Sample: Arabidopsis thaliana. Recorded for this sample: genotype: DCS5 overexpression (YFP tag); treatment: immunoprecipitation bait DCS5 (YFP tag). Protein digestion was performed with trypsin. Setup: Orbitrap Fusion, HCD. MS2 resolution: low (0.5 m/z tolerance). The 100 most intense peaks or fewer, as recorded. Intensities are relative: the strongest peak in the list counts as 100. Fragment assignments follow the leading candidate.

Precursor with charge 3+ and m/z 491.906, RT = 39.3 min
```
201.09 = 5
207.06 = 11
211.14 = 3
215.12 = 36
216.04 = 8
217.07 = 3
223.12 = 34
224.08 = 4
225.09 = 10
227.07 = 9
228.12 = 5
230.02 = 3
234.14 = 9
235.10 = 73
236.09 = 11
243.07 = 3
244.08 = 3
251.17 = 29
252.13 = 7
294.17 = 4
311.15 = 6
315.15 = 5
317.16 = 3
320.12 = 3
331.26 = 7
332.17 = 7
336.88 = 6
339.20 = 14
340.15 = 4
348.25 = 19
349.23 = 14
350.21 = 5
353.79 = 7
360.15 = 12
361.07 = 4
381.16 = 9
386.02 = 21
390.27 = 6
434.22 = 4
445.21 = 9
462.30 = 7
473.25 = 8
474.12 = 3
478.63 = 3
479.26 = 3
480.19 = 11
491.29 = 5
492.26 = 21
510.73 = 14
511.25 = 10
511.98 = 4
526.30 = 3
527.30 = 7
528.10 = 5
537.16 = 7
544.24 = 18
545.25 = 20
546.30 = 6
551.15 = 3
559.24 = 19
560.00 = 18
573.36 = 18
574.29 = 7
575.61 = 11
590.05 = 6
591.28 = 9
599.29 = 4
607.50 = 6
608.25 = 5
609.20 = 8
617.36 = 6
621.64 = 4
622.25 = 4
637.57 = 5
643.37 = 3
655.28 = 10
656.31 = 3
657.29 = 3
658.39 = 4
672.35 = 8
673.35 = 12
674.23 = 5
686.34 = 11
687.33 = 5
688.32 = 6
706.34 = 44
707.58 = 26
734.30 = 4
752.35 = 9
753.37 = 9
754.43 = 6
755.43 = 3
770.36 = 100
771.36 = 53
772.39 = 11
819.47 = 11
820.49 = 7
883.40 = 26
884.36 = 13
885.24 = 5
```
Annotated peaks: a(2) 215.12, b(2)-H2O 225.09, y(2) 234.14, b(2) 243.07, b(3)-H2O 339.20, y(3) 381.16, y(6)++ 386.02, y(8)++ 510.73, y(4) 544.24, y(9)++ 559.24, b(5)-H2O 573.36, b(5) 591.28, y(5)-H2O or b(11)-H2O++ 655.28, y(5) 673.35, y(5) M+1 674.23, y(6) 770.36, y(6) M+1 771.36, y(7) 883.40, y(7) M+1 884.36
Proposed peptide: EINPHIPEYM[Oxidation]SK
Estimated probability: 0.99
Not ruled out: -
Share of listed intensity explained: 36% | Bonds covered: 9 of 11 | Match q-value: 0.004 | Observed mass: 1472.696 Da | Order taken from the database: E1-I2, S11-K12